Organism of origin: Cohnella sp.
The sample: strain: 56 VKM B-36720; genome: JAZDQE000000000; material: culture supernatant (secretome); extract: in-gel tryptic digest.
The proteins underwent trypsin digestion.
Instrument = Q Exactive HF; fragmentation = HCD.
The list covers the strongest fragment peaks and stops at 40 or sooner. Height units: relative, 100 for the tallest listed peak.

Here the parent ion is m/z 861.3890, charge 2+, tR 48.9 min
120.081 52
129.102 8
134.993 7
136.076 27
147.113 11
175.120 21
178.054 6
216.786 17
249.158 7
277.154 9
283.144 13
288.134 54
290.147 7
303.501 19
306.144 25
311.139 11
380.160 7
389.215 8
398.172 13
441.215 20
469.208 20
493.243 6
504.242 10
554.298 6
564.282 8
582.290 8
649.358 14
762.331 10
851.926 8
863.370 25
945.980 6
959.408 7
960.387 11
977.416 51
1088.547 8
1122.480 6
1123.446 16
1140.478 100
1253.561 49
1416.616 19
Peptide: ASFYLYNTEEDVDR, 99%
PTMs: none; Precursor error: +3.1 ppm; Bond coverage: 10 of 13; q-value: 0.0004; Protein match: Cysteine desulfurase (KB449_07410, A0ABT6TD93); Order taken from the database: A1-F3
Fragment matches:
- 120.081: imm(F)
- 136.076: imm(Y)
- 175.120: y1
- 249.158: int(YL-CO)
- 277.154: int(YL)
- 283.144: int(FY-CO)
- 288.134: b3-H2O
- 290.147: y2
- 306.144: b3
- 311.139: int(FY)
- 380.160: int(SFY-H2O)
- 389.215: y3
- 398.172: int(SFY)
- 441.215: a4
- 469.208: b4
- 504.242: y4
- 554.298: a5
- 564.282: b5-H2O
- 582.290: b5
- 762.331: y6
- 863.370: y7
- 959.408: y8-H2O
- 960.387: y8-NH3
- 977.416: y8
- 1122.480: y9-H2O
- 1123.446: y9-NH3
- 1140.478: y9
- 1253.561: y10
- 1416.616: y11